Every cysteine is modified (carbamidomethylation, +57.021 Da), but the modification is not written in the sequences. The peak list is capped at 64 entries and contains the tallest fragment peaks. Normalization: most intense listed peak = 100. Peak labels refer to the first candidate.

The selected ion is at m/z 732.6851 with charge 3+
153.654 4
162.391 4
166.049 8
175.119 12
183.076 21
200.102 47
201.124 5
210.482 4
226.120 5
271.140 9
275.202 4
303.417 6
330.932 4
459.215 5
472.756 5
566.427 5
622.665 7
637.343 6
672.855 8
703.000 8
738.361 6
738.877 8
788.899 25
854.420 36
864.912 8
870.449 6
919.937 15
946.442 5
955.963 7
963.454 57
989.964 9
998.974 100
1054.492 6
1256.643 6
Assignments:
* 998.974 = y18++
* 963.454 = y17++
* 200.102 = b2
* 854.420 = y15++
* 788.899 = y14++
* 183.076 = b2-NH3
* 919.937 = y16++
* 175.119 = y1
* 989.964 = y18-H2O++
* 271.140 = b3
* 672.855 = y12++
* 1054.492 = y19-NH3++
* 1256.643 = y11-NH3
* 472.756 = y8++
* 201.124 = int. SL
Best match: AQASMMTMASLEMTNPAVRR, 90%
Molecular formula: C88H154N28O29S4 | Theoretical neutral mass: 2195.0319 Da | Intensity explained: 77% | Cleavages seen: 8 of 19 | Species: Bacillus atrophaeus | Residues the ladder does not order: A1-Q2, T7-M8, A9-E12, M13-R19

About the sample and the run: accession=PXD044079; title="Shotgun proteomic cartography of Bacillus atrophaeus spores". The sample analysed here came from Bacillus atrophaeus ATCC 9372. The sample: strain: ATCC 9372; material: spores; extract: SDS-PAGE single band, trypsin digest. Digestion of the proteins employed trypsin. For these measurements the instrument was Q Exactive HF.